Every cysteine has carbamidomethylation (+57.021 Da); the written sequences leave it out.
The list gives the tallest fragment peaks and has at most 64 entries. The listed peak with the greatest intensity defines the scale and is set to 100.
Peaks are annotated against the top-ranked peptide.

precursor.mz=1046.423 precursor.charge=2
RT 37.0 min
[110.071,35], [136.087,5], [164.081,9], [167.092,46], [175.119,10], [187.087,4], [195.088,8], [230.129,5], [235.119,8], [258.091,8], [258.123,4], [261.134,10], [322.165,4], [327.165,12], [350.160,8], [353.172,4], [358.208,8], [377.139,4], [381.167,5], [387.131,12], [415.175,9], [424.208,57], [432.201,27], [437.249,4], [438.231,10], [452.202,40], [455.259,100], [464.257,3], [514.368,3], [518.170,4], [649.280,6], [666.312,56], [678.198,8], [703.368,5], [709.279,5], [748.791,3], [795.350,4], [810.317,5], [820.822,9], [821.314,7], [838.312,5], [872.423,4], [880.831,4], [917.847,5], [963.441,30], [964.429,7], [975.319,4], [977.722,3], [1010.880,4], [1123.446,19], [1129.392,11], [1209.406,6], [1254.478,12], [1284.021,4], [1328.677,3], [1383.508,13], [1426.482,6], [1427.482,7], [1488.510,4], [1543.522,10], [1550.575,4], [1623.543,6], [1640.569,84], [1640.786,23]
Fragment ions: 175.119: y1, 432.201: y3, 666.312: y5, 795.350: y6, 963.441: y8, 820.822: y13++, 258.123: b2, 452.202: b4, 709.279: b6, 1129.392: b9, 415.175: y3-NH3, 649.280: y5-NH3, 880.831: y14-NH3++, 230.129: a2, 424.208: a4, 381.167: int. WGH, 387.131: int. PCE, 518.170: int. PCEM, 678.198: int. PCEMC, 110.071: immonium H
Candidate peptides:
1. AWGHPCEMCPAQ(+0.98)PHPCR: 0.99
Modifications: deamidation on Q12
Matched intensity: 40%
Protein: Fibrillin-1 (FBN1, P35555)
Measured neutral mass: 2090.831 Da

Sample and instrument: The material is from Homo sapiens. Cleaved with trypsin. MS2 fragmentation method: HCD.